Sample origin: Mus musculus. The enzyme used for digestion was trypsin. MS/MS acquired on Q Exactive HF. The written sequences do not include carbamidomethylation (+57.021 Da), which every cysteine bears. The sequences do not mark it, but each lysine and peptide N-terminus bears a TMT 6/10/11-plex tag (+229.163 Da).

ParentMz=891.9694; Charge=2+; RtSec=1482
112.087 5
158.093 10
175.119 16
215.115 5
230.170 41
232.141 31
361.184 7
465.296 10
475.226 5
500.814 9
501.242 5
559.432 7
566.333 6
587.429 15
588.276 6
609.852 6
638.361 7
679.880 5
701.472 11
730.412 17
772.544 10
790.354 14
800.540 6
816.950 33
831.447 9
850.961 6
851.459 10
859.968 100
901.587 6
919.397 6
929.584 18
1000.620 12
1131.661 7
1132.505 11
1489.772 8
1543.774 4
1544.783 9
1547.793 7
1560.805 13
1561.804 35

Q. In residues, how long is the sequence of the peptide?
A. Residue count: 12.

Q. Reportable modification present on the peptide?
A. Yes; oxidation on M9.

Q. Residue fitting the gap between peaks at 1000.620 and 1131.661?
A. The residue matching the gap of 131.041 is methionine (M), residue mass 131.040.

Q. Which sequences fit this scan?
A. KNVEAMSGM[Oxidation]EGR [0.99]

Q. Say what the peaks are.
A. Imm-R-NH3 112.087, y1-NH3 158.093, y1 175.119, y2-NH3 215.115, cleaved tag 230.170, y2 232.141, y3 361.184, y5-CH4SO 501.242, a1 559.432, b6++ 566.333, b1 587.429, y6-CH4SO 588.276, b7++ 609.852, b8++ 638.361, b2 701.472, a3 772.544, y8-CH4SO 790.354, b3 800.540, precursor-CH4SO++ 859.968, a4 901.587, y9-CH4SO 919.397, b4 929.584, b5 1000.620, b6 1131.661, y11-CH4SO 1132.505